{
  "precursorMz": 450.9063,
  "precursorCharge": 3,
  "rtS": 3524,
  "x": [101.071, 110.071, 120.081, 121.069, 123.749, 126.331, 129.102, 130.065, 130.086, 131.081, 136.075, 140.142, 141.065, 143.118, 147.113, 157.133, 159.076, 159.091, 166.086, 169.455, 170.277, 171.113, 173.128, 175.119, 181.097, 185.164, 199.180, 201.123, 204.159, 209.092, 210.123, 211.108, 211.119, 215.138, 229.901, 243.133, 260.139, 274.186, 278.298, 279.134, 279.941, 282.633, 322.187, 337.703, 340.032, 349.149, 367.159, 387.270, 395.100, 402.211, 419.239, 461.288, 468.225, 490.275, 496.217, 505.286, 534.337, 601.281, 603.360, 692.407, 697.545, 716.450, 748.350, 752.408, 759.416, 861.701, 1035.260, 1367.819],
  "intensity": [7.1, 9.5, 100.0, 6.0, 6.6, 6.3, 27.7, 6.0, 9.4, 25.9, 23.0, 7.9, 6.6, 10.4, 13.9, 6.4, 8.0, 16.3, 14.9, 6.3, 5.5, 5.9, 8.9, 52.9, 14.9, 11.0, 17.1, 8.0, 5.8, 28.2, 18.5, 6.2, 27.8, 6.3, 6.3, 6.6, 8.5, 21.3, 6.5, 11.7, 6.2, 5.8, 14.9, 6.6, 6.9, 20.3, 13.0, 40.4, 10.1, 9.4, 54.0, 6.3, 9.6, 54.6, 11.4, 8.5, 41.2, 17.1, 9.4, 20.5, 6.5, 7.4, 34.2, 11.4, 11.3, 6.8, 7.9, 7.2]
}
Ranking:
#1 KEDLDFIAPFR: near certain
Modifications: none | Precursor error: -0.7 ppm | Source protein: type I protein arginine methyltransferase (LOC116297271, A0A6P8I9K1) | Measured neutral mass: 1349.697 Da | Stretches of unproven order: K1-D5
Fragment annotation:
- 120.081: immonium F
- 175.119: y1+
- 210.123: y3++
- 322.187: y2+
- 402.211: y3-NH3+
- 419.239: y3+
- 490.275: y4+
- 601.281: b5+
- 603.360: y5+
- 748.350: b6+

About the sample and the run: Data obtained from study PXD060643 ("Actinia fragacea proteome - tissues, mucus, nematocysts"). Organism: Actinia fragacea. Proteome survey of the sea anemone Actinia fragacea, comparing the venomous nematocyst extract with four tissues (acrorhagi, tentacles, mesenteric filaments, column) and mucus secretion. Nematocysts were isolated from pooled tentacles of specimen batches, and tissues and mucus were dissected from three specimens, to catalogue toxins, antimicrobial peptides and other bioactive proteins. Sample conditions: material: nematocysts; extract: SDT buffer protein extract, trypsin digest. Digestion was done with trypsin. Which instrument? Q Exactive HF.